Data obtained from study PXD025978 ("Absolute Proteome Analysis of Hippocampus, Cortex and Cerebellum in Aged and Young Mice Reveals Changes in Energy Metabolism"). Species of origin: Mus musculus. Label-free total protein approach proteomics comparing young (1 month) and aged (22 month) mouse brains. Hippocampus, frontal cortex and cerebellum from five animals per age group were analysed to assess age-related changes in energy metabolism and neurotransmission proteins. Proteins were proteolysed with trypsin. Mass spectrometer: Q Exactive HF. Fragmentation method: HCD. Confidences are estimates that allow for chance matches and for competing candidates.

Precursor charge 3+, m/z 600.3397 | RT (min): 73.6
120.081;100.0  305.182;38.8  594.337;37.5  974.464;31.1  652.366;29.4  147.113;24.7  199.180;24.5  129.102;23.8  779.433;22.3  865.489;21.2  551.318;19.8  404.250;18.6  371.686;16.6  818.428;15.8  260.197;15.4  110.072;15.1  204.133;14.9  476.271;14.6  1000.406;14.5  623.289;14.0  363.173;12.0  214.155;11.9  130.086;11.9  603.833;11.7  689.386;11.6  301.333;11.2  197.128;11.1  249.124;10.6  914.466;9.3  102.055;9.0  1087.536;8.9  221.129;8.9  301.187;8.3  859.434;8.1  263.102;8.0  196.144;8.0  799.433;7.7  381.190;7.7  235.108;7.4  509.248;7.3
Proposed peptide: QISVRGLAGVENVSELK (90%)
Formula: C77H135N23O26
Calculated mass: 1797.9949 Da
Protein: Glycogen phosphorylase, muscle form (Pygm, Q9WUB3)
Location: 13-29
Precursor neutral mass: 1797.997 Da
Peaks accounted for: 102.06 E immonium, 129.10 y1-H2O, 130.09 y1-NH3, 147.11 y1, 214.16 a2, 260.20 y2, 301.19 a3, 404.25 b8-H2O++, 476.27 y4, 594.34 prec-H2O+++, 603.83 b12-H2O++, 689.39 y6, 779.43 y15++, 818.43 y7, 865.49 b9-NH3